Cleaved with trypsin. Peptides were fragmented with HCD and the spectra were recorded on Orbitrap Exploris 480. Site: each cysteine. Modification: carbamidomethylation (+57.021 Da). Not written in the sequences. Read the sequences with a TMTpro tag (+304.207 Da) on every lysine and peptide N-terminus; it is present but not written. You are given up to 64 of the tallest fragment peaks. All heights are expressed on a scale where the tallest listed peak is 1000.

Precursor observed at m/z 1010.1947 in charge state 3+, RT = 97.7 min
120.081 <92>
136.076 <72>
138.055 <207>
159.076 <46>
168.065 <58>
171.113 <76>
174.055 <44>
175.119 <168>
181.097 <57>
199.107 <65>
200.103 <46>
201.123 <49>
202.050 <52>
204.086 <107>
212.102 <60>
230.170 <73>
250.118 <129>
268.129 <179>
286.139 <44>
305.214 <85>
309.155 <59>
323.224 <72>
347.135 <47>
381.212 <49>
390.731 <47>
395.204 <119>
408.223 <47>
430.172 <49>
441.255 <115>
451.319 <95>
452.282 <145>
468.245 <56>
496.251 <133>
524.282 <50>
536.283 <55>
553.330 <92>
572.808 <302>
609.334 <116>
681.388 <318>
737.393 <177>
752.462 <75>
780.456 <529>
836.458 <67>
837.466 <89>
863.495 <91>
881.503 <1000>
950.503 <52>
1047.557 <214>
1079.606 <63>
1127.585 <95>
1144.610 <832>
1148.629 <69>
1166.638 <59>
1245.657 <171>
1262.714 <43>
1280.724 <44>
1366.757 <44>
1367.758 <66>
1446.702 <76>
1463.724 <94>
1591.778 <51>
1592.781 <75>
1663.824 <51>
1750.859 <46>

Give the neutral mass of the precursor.
By the relation M = (m/z − 1.00728) × 3, M is 3027.562 Da.

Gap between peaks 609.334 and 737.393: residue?
For a gap of 128.059, the match is glutamine (Q), with residue mass 128.059.

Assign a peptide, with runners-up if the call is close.
FTQVTPTSLSAQW[Dioxidation]TPPNVQLTGYR
Probability: 0.90

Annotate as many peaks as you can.
y1 +R = 175.12, y3 +GY = 395.20, y4 +T = 496.25, y5 +L = 609.33, y6 +Q = 737.39, y7 +V = 836.46, y8 +N = 950.50, y9 +P = 1047.56, y9 2+ = 524.28, y10 +P = 1144.61, y10 2+ = 572.81, y11 +T = 1245.66, y12 +W[Dioxidation] = 1463.72, y13 +Q = 1591.78, b1 +F = 452.28, b2 +T = 553.33, b3 +Q = 681.39, b4 +V = 780.46, b5 +T = 881.50, b7 +PT = 1079.61, b8 +S = 1166.64, b10 +LS = 1366.76, y10-NH3 = 1127.59, y12-NH3 = 1446.70, b5-H2O = 863.50, b8-H2O = 1148.63, a4 = 752.46, int. SA = 159.08, int. TP-CO = 171.11, int. TP-H2O = 181.10, int. TP = 199.11, int. AQ = 200.10, int. VT = 201.12, int. PN = 212.10, int. PTS-H2O = 268.13, int. PTS = 286.14, int. PPN = 309.16, int. QW[Dioxidation] = 347.14, int. PPNV = 408.22, int. PPNVQ = 536.28, immonium F = 120.08, immonium Y = 136.08, cleaved tag = 305.21, b10 isotope = 1367.76, y13 isotope = 1592.78